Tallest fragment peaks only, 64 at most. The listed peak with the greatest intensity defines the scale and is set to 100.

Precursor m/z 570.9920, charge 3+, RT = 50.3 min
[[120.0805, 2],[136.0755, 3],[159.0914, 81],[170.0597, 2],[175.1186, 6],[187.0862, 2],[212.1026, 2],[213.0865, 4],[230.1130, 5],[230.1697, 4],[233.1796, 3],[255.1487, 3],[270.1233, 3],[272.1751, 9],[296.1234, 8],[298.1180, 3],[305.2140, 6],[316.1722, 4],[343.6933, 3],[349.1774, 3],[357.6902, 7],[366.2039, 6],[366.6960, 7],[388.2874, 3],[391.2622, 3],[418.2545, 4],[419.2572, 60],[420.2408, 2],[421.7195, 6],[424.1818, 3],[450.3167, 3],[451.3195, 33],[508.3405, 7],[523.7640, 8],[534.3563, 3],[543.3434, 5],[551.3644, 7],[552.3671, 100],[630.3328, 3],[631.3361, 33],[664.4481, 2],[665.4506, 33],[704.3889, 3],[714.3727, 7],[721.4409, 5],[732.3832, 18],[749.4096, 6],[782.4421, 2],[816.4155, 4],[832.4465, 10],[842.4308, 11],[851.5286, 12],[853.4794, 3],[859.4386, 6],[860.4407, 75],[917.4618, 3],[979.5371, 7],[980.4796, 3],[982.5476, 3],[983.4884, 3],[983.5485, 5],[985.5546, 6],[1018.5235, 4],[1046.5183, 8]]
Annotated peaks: 451.3195 is y1+, 552.3671 is y2+, 665.4506 is y3+, 851.5286 is y4+, 419.2572 is b1+, 631.3361 is b3+, 732.3832 is b4+, 860.4407 is b5+, 1046.5183 is b6+, 534.3563 is y2-H2O+, 714.3727 is b4-H2O+, 842.4308 is b5-H2O+, 391.2622 is a1+, 704.3889 is a4+, 832.4465 is a5+, 1018.5235 is a6+, 212.1026 is internal-TQ-H2O, 213.0865 is internal-PD, 230.1130 is internal-TQ, 159.0914 is imm W, 305.2140 is tag ion
Peptide: [+304.2071]-NPDTQWITK[+304.2071] - 99%
Modifications: a TMTpro tag on the N-terminus and a TMTpro tag on K9
Formula: C65[13C]14H125N15[15N]4O22
Calculated monoisotopic mass: 1709.9598 Da
Precursor error: -3.3 ppm
Bond coverage: 7 of 8
Protein: Large ribosomal subunit protein eL15 (RPL15, P61313)
Organism: Homo sapiens
Precursor neutral mass: 1709.954 Da

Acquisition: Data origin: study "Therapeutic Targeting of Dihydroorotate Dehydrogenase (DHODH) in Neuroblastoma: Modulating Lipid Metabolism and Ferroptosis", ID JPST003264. Sample origin: Homo sapiens. Conditions of this sample: strain: SK-N-BE(2)C; material: cells; medium: DMEM with 10% fetal bovine serum; mixed conditions: Regorafenib vs DMSO vehicle, DHODH shRNA knockdown vs LacZ control; fraction: fraction 7. Digestion was done with trypsin. Fragmentation was carried out by HCD, with Orbitrap Fusion Lumos as the instrument.